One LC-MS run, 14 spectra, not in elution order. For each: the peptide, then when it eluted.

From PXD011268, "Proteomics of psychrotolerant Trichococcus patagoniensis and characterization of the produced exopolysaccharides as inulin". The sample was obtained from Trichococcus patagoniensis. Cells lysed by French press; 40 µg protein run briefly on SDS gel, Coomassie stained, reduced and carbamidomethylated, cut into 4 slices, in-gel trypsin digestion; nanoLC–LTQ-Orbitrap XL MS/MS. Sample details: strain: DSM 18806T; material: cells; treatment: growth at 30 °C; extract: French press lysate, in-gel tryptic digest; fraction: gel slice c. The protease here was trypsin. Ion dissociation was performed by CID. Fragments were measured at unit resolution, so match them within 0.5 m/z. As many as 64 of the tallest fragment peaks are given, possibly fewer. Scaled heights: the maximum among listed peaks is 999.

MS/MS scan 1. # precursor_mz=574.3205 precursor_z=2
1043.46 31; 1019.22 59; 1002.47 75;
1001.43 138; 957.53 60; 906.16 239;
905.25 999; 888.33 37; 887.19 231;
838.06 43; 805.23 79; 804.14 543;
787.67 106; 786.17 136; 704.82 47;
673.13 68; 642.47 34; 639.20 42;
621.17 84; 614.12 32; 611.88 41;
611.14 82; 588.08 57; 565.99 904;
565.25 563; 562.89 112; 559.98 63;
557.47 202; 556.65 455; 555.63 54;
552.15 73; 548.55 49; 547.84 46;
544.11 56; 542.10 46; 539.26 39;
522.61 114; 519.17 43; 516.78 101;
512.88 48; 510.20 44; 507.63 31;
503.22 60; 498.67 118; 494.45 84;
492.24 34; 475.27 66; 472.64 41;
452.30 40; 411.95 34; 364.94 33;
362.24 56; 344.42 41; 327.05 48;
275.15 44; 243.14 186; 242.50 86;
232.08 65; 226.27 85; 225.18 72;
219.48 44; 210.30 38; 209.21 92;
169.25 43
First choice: NKTSEIISQK (prob. 99%)
Peak annotations:
* 905.25 = y8
* 565.99 = precursor-NH3++
* 565.25 = precursor-H2O++
* 804.14 = y7
* 906.16 = y8 iso1
* 887.19 = y8-H2O
* 243.14 = b2
* 1001.43 = b9
* 786.17 = b7
* 805.23 = y7 iso1
* 1002.47 = b9 iso1
* 673.13 = b6
* 475.27 = y4
* 559.98 = b5
* 588.08 = y5
* 327.05 = b3-NH3
* 542.10 = b5-H2O
* 275.15 = y2
Eluted at 11.8 min

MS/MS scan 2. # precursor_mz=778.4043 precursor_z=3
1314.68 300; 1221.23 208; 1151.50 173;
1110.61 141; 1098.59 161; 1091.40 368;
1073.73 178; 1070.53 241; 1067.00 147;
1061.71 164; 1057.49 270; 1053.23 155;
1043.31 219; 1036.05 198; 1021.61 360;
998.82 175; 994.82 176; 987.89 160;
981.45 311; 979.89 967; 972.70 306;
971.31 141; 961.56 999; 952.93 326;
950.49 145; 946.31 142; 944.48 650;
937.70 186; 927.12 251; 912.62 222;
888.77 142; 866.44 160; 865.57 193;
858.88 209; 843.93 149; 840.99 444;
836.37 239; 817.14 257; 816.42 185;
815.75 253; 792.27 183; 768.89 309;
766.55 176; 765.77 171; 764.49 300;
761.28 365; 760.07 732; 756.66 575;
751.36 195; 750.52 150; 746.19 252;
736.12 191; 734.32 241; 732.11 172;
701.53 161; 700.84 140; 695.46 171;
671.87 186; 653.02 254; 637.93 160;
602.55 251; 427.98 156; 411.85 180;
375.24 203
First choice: TFYPGSPNQVNALQDVNLTVR (prob. 99%)
Peak annotations:
* 961.56 = y18++
* 979.89 = b18++
* 944.48 = y8
* 840.99 = y15++
* 1091.40 = b10
* 1021.61 = b19-H2O++
* 1057.49 = y9
* 817.14 = b15++
* 653.02 = b6
* 1043.31 = y19++
* 375.24 = y3
* 816.42 = y7
* 792.27 = y14++
* 695.46 = b13++
* 701.53 = y6
Eluted at 38.7 min

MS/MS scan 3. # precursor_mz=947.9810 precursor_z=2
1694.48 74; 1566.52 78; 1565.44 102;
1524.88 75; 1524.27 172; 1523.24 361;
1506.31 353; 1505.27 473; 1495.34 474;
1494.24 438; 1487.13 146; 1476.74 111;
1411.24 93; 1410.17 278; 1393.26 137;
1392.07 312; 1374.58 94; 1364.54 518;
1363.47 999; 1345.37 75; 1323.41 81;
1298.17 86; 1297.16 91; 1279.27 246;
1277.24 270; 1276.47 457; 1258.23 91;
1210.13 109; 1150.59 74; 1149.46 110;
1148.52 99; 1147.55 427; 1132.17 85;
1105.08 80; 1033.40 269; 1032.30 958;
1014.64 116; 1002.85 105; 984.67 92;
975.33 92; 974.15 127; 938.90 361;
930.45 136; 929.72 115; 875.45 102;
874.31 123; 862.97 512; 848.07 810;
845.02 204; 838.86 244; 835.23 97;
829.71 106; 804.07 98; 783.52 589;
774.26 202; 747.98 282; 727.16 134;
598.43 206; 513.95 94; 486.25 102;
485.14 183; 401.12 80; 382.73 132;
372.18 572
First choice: SIEAMSEDGTFELLPKK (prob. 99%)
Peak annotations:
* 1363.47 = y12
* 1032.30 = y9
* 848.07 = y15++
* 783.52 = y14++
* 372.18 = y3
* 1364.54 = y12 iso1
* 862.97 = b8
* 1276.47 = y11
* 1147.55 = y10
* 1523.24 = b14
* 938.90 = precursor-H2O++
* 747.98 = b7
* 1410.17 = b13
* 1033.40 = y9 iso1
* 1279.27 = b12-H2O
* 838.86 = y15-H2O++
* 845.02 = b8-H2O
* 774.26 = y14-H2O++
* 485.14 = y4
* 1524.27 = b14 iso1
* 727.16 = y6
* 874.31 = y7
* 1565.44 = y14
* 1148.52 = y10 iso1
* 513.95 = b5-H2O
* 1411.24 = b13 iso1
* 1297.16 = b12
* 1298.17 = b12 iso1
* 401.12 = b4
* 1566.52 = y14 iso1
* 1345.37 = y12-H2O
* 1694.48 = y15
Eluted at 36.3 min

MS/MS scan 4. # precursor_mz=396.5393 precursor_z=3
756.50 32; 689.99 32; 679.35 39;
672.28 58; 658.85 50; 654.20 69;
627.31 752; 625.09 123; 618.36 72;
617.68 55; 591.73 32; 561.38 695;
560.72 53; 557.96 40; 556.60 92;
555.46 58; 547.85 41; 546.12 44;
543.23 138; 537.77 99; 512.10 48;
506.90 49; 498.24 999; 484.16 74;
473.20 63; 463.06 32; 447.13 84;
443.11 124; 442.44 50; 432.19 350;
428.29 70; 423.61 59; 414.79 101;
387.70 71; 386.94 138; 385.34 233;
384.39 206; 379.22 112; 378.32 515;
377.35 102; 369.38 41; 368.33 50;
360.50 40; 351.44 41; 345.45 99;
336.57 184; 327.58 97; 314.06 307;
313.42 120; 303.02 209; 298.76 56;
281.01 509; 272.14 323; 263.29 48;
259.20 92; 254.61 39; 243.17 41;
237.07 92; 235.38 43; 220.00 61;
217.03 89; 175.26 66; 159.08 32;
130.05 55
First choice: RIDIEEEQR (prob. 99%)
Peak annotations:
* 498.24 = b4
* 627.31 = b5
* 561.38 = y4
* 281.01 = y4++
* 432.19 = y3
* 314.06 = b5++
* 385.34 = b3
* 303.02 = y2
* 543.23 = y4-H2O
* 443.11 = b7++
* 345.45 = y5++
* 756.50 = b6
Eluted at 15.3 min

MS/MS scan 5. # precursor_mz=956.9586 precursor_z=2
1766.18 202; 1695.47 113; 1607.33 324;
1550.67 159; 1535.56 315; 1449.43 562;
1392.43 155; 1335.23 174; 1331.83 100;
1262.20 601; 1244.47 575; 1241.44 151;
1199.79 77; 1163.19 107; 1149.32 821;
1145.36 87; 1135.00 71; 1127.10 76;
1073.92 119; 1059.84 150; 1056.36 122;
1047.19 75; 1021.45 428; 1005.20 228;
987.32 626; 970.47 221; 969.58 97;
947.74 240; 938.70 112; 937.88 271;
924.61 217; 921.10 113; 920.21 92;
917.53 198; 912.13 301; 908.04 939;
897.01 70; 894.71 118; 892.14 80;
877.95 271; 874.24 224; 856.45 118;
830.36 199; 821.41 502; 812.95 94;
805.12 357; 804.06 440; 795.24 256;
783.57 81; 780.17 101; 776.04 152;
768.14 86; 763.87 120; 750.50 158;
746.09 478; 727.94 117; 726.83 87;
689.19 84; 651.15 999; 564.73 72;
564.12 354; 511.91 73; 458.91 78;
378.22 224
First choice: TGFGTGGWQLSAVSWC[Carbamidomethyl]AK (prob. 99%)
Peak annotations:
* 651.15 = y5
* 908.04 = y8
* 1149.32 = y10
* 987.32 = b10-H2O
* 1262.20 = b13
* 1244.47 = b13-H2O
* 1449.43 = y13
* 821.41 = y7
* 746.09 = b8-H2O
* 1021.45 = y9
* 564.12 = y4
* 1607.33 = y15
* 1535.56 = b15
* 877.95 = y16++
* 795.24 = y15-H2O++
* 947.74 = precursor-H2O++
* 1005.20 = b10
* 378.22 = y3
* 874.24 = b9-H2O
* 1335.23 = y11
* 1550.67 = y14
* 1392.43 = y12
* 776.04 = y14++
* 1695.47 = b16
* 1163.19 = b12
* 1145.36 = b12-H2O
* 892.14 = b9
Eluted at 44.2 min

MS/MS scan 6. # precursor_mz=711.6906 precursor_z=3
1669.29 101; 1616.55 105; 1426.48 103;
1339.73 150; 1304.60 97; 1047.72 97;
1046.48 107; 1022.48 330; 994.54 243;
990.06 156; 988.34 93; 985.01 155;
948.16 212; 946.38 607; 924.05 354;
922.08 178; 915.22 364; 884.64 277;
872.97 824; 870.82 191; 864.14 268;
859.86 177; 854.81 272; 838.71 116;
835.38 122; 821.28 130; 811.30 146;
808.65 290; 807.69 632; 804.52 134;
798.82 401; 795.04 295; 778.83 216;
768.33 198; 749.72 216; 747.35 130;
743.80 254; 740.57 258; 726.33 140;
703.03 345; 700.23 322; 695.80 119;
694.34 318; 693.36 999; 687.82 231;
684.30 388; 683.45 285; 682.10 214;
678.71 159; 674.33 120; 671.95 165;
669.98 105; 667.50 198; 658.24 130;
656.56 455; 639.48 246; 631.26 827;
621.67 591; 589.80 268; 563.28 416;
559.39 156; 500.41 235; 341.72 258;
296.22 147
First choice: QLFEEM[Oxidation]TIHNSLDLVAEK (prob. 99%)
Peak annotations:
* 872.97 = y15++
* 946.38 = y16++
* 563.28 = y10++
* 864.14 = y15-H2O++
* 743.80 = y13++
* 778.83 = b13-H2O++
* 559.39 = y5
* 985.01 = b17-H2O++
* 1339.73 = y12
* 835.38 = b14-H2O++
* 674.33 = y6
* 988.34 = y9
Eluted at 38.6 min

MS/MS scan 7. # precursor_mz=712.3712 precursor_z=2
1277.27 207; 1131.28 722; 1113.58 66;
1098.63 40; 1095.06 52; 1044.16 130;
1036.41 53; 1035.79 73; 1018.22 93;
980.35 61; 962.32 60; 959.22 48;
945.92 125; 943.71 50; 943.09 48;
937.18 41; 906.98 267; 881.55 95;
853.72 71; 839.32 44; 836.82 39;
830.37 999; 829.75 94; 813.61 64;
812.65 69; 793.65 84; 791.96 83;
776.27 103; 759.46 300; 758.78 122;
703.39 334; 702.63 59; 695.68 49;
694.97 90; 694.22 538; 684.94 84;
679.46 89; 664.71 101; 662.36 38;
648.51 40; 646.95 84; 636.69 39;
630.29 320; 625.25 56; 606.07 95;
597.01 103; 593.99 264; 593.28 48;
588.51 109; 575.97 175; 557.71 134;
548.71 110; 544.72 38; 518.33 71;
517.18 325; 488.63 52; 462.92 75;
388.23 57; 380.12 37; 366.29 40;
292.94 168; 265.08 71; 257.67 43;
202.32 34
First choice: YESTLAELELQK (prob. 99%)
Peak annotations:
* 830.37 = y7
* 1131.28 = y10
* 703.39 = precursor-H2O++
* 517.18 = y4
* 630.29 = y5
* 759.46 = y6
* 906.98 = b8
* 593.99 = b5
* 1277.27 = b11
* 575.97 = b5-H2O
* 292.94 = b2
* 1044.16 = y9
* 776.27 = b7-H2O
* 1018.22 = b9-H2O
* 646.95 = b6-H2O
* 462.92 = b4-H2O
* 265.08 = a2
* 518.33 = y4 iso1
* 388.23 = y3
* 1036.41 = b9
Eluted at 32.9 min

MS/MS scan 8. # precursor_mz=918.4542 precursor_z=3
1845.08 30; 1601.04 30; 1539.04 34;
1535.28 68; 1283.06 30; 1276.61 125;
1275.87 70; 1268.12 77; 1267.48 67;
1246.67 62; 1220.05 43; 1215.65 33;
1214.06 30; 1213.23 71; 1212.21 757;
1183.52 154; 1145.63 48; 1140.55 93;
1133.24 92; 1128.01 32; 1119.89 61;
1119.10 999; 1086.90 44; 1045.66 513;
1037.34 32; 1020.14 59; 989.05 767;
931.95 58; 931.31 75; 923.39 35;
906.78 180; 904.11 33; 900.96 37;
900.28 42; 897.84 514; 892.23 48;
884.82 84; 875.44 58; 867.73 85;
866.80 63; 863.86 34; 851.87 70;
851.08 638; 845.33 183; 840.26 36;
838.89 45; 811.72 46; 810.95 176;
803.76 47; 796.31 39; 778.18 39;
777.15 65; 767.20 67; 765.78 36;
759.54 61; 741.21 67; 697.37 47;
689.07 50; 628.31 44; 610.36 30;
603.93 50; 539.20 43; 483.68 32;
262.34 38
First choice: TTQGEFIDQISDVIEM[Oxidation]IKTNPDSR (prob. 99%)
Peak annotations:
* 1119.10 = y19++
* 989.05 = y17++
* 1212.21 = y21++
* 851.08 = y22+++
* 1045.66 = y18++
* 845.33 = y22-H2O+++
* 810.95 = y14++
* 1183.52 = y20++
* 1276.61 = y22++
* 1140.55 = b20++
* 1133.24 = b10
* 867.73 = y15++
* 884.82 = y23+++
* 1246.67 = b22++
* 875.44 = b8-NH3
* 603.93 = y10++
* 892.23 = b8
* 838.89 = b15++
* 262.34 = y2
Eluted at 54.3 min

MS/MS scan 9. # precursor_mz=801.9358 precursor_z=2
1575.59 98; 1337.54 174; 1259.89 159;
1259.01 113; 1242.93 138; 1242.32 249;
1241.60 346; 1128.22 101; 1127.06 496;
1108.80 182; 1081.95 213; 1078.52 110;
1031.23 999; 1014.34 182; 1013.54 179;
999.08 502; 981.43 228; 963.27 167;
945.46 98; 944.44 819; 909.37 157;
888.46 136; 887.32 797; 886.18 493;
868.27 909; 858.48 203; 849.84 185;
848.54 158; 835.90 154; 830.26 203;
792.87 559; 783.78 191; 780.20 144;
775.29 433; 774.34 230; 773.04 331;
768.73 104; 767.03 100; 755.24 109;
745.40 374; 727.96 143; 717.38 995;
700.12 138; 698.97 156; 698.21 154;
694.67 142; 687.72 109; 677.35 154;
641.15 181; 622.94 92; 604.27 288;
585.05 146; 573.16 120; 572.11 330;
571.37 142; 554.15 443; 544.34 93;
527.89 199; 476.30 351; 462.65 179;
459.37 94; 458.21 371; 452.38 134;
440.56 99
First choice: ITEDLSGGILQDLTK (prob. 99%)
Peak annotations:
* 1031.23 = y10
* 717.38 = y6
* 868.27 = b9-H2O
* 944.44 = y9
* 887.32 = y8
* 792.87 = precursor-H2O++
* 886.18 = b9
* 554.15 = b5-H2O
* 745.40 = y14++
* 476.30 = y4
* 773.04 = b8
* 572.11 = b5
* 604.27 = y5
* 1242.32 = b12
* 981.43 = b10-H2O
* 830.26 = y7
* 1014.34 = y10-NH3
* 641.15 = b6-H2O
* 1337.54 = b13-H2O
* 698.21 = b7-H2O
* 694.67 = y13++
* 888.46 = y8 iso1
* 573.16 = b5 iso1
* 755.24 = b8-H2O
* 945.46 = y9 iso1
Eluted at 44.0 min

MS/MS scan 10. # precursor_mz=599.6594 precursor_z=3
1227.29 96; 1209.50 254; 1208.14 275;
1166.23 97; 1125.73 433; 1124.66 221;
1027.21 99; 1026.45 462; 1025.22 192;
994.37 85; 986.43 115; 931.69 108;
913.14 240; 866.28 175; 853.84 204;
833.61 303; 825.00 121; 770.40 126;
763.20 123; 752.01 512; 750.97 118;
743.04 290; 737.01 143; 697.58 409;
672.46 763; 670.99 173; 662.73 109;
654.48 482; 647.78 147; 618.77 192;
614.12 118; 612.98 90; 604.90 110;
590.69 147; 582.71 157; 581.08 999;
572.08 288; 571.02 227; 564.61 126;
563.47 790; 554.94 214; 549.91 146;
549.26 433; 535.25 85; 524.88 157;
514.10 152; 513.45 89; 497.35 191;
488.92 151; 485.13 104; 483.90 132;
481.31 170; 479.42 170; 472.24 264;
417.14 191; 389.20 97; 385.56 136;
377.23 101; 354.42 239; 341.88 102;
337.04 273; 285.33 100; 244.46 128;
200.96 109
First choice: MYDFLDKLVTVSLPR (prob. 99%)
Peak annotations:
* 563.47 = b9++
* 672.46 = y6
* 752.01 = y13++
* 1026.45 = b8
* 1125.73 = b9
* 833.61 = y14++
* 472.24 = y4
* 514.10 = b8++
* 614.12 = b10++
* 604.90 = b10-H2O++
Eluted at 54.4 min

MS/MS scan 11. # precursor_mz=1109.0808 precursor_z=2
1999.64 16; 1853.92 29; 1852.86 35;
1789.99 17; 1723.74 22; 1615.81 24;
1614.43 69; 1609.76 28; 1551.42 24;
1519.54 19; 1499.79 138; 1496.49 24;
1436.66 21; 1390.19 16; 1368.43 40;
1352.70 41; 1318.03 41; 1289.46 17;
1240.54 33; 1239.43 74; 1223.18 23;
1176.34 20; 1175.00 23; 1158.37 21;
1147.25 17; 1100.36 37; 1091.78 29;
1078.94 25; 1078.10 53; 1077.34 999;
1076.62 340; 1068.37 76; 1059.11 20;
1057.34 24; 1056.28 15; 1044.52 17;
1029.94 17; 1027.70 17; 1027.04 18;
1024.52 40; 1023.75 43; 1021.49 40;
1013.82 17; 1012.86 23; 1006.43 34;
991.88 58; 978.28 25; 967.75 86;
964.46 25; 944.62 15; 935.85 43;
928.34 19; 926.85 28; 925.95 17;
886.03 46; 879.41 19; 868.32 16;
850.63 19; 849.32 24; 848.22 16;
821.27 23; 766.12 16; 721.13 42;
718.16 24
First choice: VALYGVDFLM[Oxidation]QDKLNEFAK (prob. 90%)
Peak annotations:
* 1499.79 = y12
* 967.75 = y16++
* 1239.43 = y10
* 886.03 = y15++
* 721.13 = y6
* 1352.70 = y11
* 1368.43 = b12
* 1852.86 = b16
* 1240.54 = y10 iso1
* 1853.92 = b16 iso1
* 1609.76 = b14
* 978.28 = b9
* 964.46 = y8
* 718.16 = b7
* 1496.49 = b13
* 849.32 = y7
* 1723.74 = b15
Eluted at 44.6 min

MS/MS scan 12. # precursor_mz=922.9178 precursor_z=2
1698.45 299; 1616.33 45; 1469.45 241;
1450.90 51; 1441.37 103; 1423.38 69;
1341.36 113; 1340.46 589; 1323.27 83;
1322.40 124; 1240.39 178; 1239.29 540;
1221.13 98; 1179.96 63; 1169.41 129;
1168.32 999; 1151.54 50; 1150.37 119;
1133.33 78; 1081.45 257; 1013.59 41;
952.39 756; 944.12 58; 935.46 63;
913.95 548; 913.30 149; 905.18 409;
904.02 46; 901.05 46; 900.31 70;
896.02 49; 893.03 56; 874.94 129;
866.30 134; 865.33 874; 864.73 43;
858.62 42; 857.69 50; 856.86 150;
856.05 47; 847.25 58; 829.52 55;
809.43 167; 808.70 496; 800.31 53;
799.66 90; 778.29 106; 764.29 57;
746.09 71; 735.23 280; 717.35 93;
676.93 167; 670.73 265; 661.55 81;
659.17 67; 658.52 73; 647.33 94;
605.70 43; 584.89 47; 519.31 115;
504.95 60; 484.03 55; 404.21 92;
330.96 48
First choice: DLFETASESSMQDKEK (prob. 99%)
Peak annotations:
* 1168.32 = y10
* 865.33 = y7
* 952.39 = y8
* 1340.46 = y12
* 913.95 = precursor-H2O++
* 1239.29 = y11
* 808.70 = y14++
* 1698.45 = b15
* 735.23 = y13++
* 670.73 = y12++
* 1081.45 = y9
* 1469.45 = y13
* 1240.39 = y11 iso1
* 676.93 = b6
* 866.30 = y7 iso1
* 1169.41 = y10 iso1
* 1322.40 = y12-H2O
* 1150.37 = y10-H2O
* 519.31 = y4
* 1341.36 = y12 iso1
* 778.29 = y6
* 1441.37 = b13
* 647.33 = y5
* 404.21 = y3
* 799.66 = y14-H2O++
* 1323.27 = y12-H2O iso1
* 746.09 = b7-H2O
* 1423.38 = b13-H2O
* 659.17 = b6-H2O
* 504.95 = b4
* 847.25 = y7-H2O
* 764.29 = b7
* 1151.54 = y10-H2O iso1
* 584.89 = y10++
Eluted at 27.3 min

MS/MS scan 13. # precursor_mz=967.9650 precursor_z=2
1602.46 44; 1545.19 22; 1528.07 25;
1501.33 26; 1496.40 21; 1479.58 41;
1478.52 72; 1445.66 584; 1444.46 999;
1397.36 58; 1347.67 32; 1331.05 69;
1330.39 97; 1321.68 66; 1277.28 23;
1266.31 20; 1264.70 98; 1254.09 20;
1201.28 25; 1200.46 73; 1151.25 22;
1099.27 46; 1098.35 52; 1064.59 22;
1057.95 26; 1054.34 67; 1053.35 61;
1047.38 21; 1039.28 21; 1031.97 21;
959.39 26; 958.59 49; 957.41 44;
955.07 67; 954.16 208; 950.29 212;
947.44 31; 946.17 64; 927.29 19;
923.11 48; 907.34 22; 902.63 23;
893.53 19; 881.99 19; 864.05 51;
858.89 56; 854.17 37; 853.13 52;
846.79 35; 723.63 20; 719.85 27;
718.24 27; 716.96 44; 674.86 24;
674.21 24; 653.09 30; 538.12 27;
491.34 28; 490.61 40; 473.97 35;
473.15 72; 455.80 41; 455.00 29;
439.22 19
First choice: MSNGTPFFVTSLDVYEK (prob. 99%)
Peak annotations:
* 1444.46 = y12
* 954.16 = y8
* 1330.39 = y11-NH3
* 1200.46 = y10
* 1478.52 = b14-H2O
* 955.07 = y8 iso1
* 1053.35 = y9
* 1397.36 = b13
* 853.13 = y7
* 864.05 = b8-H2O
* 716.96 = b7-H2O
* 1602.46 = y14
* 653.09 = y5
* 718.24 = b7-NH3
* 538.12 = y4
* 1201.28 = y10 iso1
* 674.21 = y11++
* 1151.25 = b11-H2O
* 1496.40 = b14
Eluted at 46.1 min

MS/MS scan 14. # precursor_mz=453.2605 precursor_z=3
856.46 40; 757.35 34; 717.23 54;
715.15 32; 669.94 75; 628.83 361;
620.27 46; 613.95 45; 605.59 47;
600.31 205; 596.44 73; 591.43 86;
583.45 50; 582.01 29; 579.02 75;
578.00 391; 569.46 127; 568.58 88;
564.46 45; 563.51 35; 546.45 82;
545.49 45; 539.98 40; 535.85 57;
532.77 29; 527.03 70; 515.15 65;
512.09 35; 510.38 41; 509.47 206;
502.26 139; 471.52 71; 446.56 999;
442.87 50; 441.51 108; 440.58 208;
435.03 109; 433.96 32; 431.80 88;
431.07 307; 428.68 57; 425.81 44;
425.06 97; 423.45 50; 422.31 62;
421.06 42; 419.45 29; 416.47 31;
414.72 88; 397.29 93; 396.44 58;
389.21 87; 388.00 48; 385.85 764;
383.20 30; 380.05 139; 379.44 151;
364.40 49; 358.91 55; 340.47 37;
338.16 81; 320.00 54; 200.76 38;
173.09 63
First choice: TGEQVKNVIIEK (prob. 99%)
Peak annotations:
* 628.83 = y11++
* 600.31 = y10++
* 379.44 = b7++
* 502.26 = y4
* 389.21 = y3
* 591.43 = y10-H2O++
* 515.15 = b5
* 422.31 = y7++
* 535.85 = y9++
* 856.46 = b8
* 757.35 = b7
Eluted at 18.9 min